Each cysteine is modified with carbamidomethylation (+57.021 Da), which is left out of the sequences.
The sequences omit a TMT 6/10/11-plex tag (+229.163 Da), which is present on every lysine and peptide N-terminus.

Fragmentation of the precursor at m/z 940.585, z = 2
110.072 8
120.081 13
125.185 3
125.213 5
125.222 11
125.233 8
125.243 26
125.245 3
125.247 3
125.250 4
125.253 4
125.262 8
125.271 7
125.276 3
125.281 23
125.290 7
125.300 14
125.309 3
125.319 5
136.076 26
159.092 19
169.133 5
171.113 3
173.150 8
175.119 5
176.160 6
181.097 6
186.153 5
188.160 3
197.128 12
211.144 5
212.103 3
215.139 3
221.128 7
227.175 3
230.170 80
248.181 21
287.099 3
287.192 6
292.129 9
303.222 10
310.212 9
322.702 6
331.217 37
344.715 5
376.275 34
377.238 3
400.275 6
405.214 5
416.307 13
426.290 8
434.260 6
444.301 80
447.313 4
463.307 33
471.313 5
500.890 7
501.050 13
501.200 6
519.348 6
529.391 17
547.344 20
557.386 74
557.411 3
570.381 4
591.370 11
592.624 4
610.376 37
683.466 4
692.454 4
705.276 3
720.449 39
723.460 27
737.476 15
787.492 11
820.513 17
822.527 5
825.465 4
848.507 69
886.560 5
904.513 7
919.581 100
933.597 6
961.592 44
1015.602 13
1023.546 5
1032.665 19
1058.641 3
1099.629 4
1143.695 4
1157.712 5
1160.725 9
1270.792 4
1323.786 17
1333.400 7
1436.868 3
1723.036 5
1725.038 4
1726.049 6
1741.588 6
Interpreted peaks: 376.28 = y_1 +K | 463.31 = y_2 +S | 610.38 = y_3 +F | 723.46 = y_4 +I | 822.53 = y_5 +V | 919.58 = y_6 +P | 1032.67 = y_7 +L | 1160.73 = y_8 +Q | 1323.79 = y_9 +Y | 1436.87 = y_10 +I | 331.22 = b_1 +T | 444.30 = b_2 +L | 557.39 = b_3 +I | 720.45 = b_4 +Y | 848.51 = b_5 +Q | 961.59 = b_6 +L | 1058.64 = b_7 +P | 1157.71 = b_8 +V | 1270.79 = b_9 +I | 1143.70 = y_8-NH3 | 426.29 = b_2-H2O | 303.22 = a_1 | 416.31 = a_2 | 529.39 = a_3 | 692.45 = a_4 | 820.51 = a_5 | 933.60 = a_6 | 169.13 = PV-CO internal | 197.13 = PV internal | 211.14 = LP internal | 227.18 = LI internal | 292.13 = YQ internal | 310.21 = LPV internal | 405.21 = IYQ internal | 120.08 = immonium F | 136.08 = immonium Y | 230.17 = tag ion
Top candidate: TLIYQLPVIFSK
Estimated probability: 99%
Modifications: only the fixed ones; Calculated monoisotopic mass: 1879.1589 Da; Explained intensity: 66%; Bond coverage: 11 of 11; Protein: Uncharacterized protein (ehd2b, A0A8C4ZGV8); Protein's organism: Gadus morhua

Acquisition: The sample was obtained from Gadus morhua. Cleavage enzyme: trypsin. Peptides were fragmented with HCD and the spectra were recorded on Q Exactive.